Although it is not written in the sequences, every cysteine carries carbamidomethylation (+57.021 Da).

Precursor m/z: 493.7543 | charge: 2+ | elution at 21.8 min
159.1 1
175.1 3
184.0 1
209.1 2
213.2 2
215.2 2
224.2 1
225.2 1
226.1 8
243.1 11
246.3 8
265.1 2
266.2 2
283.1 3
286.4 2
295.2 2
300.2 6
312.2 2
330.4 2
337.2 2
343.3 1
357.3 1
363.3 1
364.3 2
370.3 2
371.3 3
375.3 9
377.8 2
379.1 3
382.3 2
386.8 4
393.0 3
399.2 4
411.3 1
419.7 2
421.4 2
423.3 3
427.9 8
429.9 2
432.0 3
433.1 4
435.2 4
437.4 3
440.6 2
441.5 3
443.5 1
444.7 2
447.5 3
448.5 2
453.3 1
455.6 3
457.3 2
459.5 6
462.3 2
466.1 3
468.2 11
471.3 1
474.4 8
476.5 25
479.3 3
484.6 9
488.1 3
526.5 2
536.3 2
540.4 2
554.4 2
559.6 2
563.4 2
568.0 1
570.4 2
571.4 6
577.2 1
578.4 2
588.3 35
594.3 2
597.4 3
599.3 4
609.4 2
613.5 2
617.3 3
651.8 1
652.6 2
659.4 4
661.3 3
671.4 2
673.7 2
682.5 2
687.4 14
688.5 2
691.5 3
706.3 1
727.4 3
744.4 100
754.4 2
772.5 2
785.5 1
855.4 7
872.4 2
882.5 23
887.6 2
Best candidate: NQGVNVEAR
Match confidence: 99%
Modified residues: none
Precursor error: -0.1 ppm
Intensity explained: 50%
Cleavages seen: 8 of 8
Neutral mass: 985.494 Da
Order taken from the database: none
Peak assignments: y1 175.1 | y2 246.3 | y3 375.3 | y4 474.4 | y5 588.3 | y6 687.4 | y7 744.4 | y8 872.4 | b2 243.1 | b3 300.2 | b4 399.2 | y5-NH3 571.4 | y7-NH3 727.4 | y8-NH3 855.4 | b2-NH3 226.1 | b3-NH3 283.1 | b6-H2O 594.3 | p-H2O²⁺ 484.6 | y6+i 688.5

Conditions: Recorded for this sample: run type: fraction series; organism: Candidatus Nanohaloarchaeum antarcticus with Halorubrum lacusprofundi (enrichment co-culture); material: cells (whole cell protein extract); extract: SDS-PAGE gel slice, in-gel trypsin digest; fraction: gel slice 95-175 kDa. Cleaved with trypsin. Run on Orbitrap Fusion Lumos. Expect fragment mass errors of up to 0.5 m/z.